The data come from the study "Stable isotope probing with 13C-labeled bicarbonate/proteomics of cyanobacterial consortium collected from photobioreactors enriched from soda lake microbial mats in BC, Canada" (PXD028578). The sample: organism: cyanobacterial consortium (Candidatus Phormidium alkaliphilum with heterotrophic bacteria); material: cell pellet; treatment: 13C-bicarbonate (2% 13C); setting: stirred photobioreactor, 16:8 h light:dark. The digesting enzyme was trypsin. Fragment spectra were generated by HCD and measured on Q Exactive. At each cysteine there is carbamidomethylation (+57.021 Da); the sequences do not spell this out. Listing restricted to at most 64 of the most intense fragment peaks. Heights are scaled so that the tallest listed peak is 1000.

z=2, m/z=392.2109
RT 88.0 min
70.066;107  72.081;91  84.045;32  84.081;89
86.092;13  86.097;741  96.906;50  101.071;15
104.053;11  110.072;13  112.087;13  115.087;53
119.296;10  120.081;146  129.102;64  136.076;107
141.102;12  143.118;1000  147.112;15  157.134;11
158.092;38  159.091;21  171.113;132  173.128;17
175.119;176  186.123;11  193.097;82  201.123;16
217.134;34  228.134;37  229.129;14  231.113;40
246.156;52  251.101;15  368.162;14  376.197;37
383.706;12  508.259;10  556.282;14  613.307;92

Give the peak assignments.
[(86.097, "immonium L/I"), (112.087, "immonium R-NH3"), (120.081, "immonium F"), (136.076, "immonium Y"), (143.118, "a2"), (158.092, "y1-NH3"), (171.113, "b2"), (175.119, "y1"), (228.134, "b3"), (229.129, "y2-NH3"), (246.156, "y2"), (368.162, "int(GYF)"), (376.197, "y3-NH3"), (556.282, "y4"), (613.307, "y5")]

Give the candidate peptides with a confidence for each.
GLGYFAR, probability 95%

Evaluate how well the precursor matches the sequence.
The computed m/z is 392.2110; the error is therefore -0.4 ppm.

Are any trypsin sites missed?
No site was missed.

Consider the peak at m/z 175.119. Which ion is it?
You are looking at y1 at m/z 175.119, which corresponds to the last residue (R), charge 1+.